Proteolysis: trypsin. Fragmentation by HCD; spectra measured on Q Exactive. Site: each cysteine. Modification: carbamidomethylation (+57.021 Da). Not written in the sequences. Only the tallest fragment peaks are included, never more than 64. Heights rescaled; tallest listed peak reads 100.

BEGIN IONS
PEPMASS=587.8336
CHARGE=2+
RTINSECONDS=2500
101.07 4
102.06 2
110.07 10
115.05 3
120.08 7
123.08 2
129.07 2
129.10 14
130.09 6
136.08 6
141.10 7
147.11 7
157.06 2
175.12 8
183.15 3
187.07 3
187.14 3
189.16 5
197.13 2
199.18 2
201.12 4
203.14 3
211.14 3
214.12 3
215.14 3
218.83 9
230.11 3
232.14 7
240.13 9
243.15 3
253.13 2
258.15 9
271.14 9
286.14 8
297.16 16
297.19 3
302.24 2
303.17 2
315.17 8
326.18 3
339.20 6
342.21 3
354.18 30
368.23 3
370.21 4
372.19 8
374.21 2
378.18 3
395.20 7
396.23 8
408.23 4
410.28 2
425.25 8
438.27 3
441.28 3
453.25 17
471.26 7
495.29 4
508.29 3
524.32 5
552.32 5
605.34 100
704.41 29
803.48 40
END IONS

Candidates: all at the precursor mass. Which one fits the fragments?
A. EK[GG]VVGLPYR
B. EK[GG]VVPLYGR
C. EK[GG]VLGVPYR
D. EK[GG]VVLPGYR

Option: B; peptide: EK[GG]VVPLYGR. The counts of b and y ions that match are 7 for A, 10 for B, 5 for C and 8 for D.

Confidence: very strong
What each peak is:
ion	m/z
y1+	175.12
y2+	232.14
y3+	395.20
y4+	508.29
y5+	605.34
y5++	303.17
y6+	704.41
y7+	803.48
b2+	372.19
b3+	471.26
y3-NH3+	378.18
b2-H2O+	354.18
b3-H2O+	453.25
b4-H2O+	552.32
a1+	102.06
internal-PL-CO	183.15
internal-VP	197.13
internal-PL	211.14
internal-K[GG]V	342.21
internal-PLY	374.21
internal-K[GG]VV	441.28
imm(Y)	136.08